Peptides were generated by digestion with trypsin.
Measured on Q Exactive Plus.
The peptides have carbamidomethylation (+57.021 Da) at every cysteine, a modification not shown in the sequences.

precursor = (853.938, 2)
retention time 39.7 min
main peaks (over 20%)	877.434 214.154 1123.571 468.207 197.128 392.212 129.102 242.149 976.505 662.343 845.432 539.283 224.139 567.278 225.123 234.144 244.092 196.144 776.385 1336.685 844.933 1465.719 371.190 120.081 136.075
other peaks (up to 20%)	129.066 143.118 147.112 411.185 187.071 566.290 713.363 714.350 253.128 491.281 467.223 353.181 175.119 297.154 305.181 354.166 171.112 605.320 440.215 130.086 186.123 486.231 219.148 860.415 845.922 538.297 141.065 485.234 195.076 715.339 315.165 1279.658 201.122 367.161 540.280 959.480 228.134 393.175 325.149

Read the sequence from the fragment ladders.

Precursor record: m/z 853.938 | charge 2+ | neutral mass 1705.861 Da.

From the C-terminus, the y series, with water plus one proton (19.018) as its origin:
y1 147.112: +128.094 = K
y2 234.144: +87.032 = S
y3 305.181: +71.037 = A
y4 392.212: +87.031 = S
y5 491.281: +99.069 = V
y6 605.320: +114.039 = N
y7 662.343: +57.023 = G
y8 776.385: +114.042 = N
y9 877.434: +101.049 = T
y10 976.505: +99.071 = V
y11 1123.571: +147.066 = F
y? 1279.658: +156.087 = a gap that could be R, or G + V
y? 1336.685: +57.027 = G
y? 1465.719: +129.034 = E
The last y ion falls 241.15 short of MH+, which corresponds to a gap that could be L/I + Q

b series, N-terminal end first, starting from the mass of a proton (1.007):
b2 242.149: +241.142 = a gap that could be L/I + Q
b3 371.190: +129.041 = E
b? 485.234: +114.044 = possibly N, or G + G

Between the cleavages of b 485.234 and y 1279.658, by the precursor mass: 57.02 = G
Between the cleavages of b 485.234 and y 1123.571, by the precursor mass: 99.07 = V

The steps fix [241.142 Da]EGGVFVTNGNVSASK, where a mass stands for residues that they leave open.

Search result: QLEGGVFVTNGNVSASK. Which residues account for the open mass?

QL accounts for the 241.142 gap (calc. 241.143).
Whole peptide: calculated 1705.864 Da, measured 1705.861.

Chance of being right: 0.99
Ions assigned:
120.081  imm. F
129.102  y1-H2O
130.086  y1-NH3
147.112  y1
187.071  internal EG
201.122  internal VT
214.154  a2
224.139  b2-H2O
225.123  b2-NH3
234.144  y2
242.149  b2
244.092  internal EGG
297.154  internal VTN-H2O
305.181  y3
315.165  internal VTN
353.181  b3-H2O
354.166  b3-NH3
371.190  b3
392.212  y4
411.185  b4-NH3
467.223  b5-H2O
468.207  b5-NH3
485.234  b5
491.281  y5
566.290  b6-H2O
567.278  b6-NH3
605.320  y6
662.343  y7
713.363  b7-H2O
714.350  b7-NH3
776.385  y8
844.933  precursor-H2O^2+
845.432  precursor-NH3^2+
860.415  y9-NH3
877.434  y9
959.480  y10-NH3
976.505  y10
1123.571  y11
1279.658  y13
1336.685  y14
1465.719  y15